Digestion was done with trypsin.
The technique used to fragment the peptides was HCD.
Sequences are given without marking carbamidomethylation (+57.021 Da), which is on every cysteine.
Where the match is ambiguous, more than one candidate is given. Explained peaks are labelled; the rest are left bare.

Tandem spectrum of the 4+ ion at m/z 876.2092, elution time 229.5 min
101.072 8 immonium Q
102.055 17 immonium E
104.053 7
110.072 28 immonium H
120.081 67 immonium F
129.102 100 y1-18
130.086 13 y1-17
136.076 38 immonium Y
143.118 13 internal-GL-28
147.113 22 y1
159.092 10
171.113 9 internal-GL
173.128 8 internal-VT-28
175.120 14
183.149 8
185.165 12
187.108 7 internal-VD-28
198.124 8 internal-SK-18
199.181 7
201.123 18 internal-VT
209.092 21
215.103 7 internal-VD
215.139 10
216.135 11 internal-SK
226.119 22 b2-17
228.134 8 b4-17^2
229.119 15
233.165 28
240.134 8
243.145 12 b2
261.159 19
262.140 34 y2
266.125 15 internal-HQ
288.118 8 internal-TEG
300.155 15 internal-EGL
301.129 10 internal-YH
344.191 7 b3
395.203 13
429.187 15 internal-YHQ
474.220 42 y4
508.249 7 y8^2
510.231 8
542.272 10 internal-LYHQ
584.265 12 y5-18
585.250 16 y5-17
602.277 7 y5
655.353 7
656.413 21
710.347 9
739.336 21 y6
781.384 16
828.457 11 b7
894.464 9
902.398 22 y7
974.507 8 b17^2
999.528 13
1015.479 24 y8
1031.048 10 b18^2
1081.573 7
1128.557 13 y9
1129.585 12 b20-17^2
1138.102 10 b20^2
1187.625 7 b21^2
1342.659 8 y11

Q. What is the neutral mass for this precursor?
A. 3500.808 Da [(m/z − 1.00728) × 4].

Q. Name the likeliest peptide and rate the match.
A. NKTKENILEEFSKVTEGLVDVILYHQPDDK (confidence 0.99)

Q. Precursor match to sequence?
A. Calculation gives m/z 876.2082, hence an error of +1.1 ppm.